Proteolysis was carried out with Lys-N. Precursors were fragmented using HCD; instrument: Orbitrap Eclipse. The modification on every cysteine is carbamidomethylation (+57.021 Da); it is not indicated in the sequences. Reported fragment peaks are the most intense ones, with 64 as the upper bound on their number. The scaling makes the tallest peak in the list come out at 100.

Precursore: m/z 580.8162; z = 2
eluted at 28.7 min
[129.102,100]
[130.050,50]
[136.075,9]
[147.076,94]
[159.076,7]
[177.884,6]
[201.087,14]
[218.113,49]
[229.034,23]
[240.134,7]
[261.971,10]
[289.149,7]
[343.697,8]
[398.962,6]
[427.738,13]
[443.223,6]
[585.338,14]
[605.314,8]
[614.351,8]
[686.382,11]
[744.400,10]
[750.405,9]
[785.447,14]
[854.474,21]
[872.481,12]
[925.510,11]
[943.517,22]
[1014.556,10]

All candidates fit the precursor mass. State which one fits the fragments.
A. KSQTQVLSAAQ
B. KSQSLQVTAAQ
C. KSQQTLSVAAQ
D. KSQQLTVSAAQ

Answer: D, KSQQLTVSAAQ. Per candidate, the matched b and y ions number 7 for A, 6 for B, 8 for C and 10 for D.

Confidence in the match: high, 99%
Fragment annotation: y1 = 147.076 | y2 = 218.113 | y3 = 289.149 | b5 = 585.338 | b6 = 686.382 | b6²⁺ = 343.697 | b7 = 785.447 | b8 = 872.481 | b9 = 943.517 | b10 = 1014.556 | y1-NH3 = 130.050 | y2-NH3 = 201.087 | b8-H2O = 854.474 | b8-H2O²⁺ = 427.738 | b9-H2O = 925.510 | SA internal = 159.076